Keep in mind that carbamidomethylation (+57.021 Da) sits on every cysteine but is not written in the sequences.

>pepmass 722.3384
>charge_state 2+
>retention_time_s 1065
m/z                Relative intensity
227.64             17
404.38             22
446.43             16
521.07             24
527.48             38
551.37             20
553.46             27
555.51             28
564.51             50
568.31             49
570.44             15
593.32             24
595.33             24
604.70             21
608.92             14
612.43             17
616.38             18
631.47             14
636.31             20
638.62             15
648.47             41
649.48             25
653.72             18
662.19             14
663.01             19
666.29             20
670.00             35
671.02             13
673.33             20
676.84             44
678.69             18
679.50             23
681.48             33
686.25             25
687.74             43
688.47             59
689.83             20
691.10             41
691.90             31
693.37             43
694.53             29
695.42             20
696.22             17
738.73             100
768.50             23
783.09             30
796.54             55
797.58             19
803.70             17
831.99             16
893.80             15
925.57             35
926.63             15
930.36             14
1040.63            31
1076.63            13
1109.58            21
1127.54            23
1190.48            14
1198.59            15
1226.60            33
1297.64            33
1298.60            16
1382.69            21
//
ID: RPNPSEDEDSVAK
Confidence in the match: very strong
Lower-ranked matches: -
PTMs: none | Chemical formula: C58H94N18O25 | Calculated mass: 1442.6638 Da | Precursor error: -1.0 ppm | Bonds covered: 9 of 12 | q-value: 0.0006 | Order taken from the database: R1-P2, P4-E6
Peak annotations: y4 at 404.38; y6 at 648.47; y10 at 1076.63; y11 at 1190.48; b6 at 681.48; b7 at 796.54; b8 at 925.57; b9 at 1040.63; b9 2+ at 521.07; b10 at 1127.54; b10 2+ at 564.51; b11 at 1226.60; b12 at 1297.64; y6-NH3 at 631.47; b10-H2O at 1109.58; b7 iso1 at 797.58; b8 iso1 at 926.63; b12 iso1 at 1298.60

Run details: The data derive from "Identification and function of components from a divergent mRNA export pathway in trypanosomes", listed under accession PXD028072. The sample was prepared from Trypanosoma cruzi Dm28c. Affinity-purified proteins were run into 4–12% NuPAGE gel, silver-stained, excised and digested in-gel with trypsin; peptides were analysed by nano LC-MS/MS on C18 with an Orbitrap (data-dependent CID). Proteolytic enzyme: trypsin. Source instrument: LTQ Orbitrap XL ETD. Fragment tolerance: 0.5 m/z.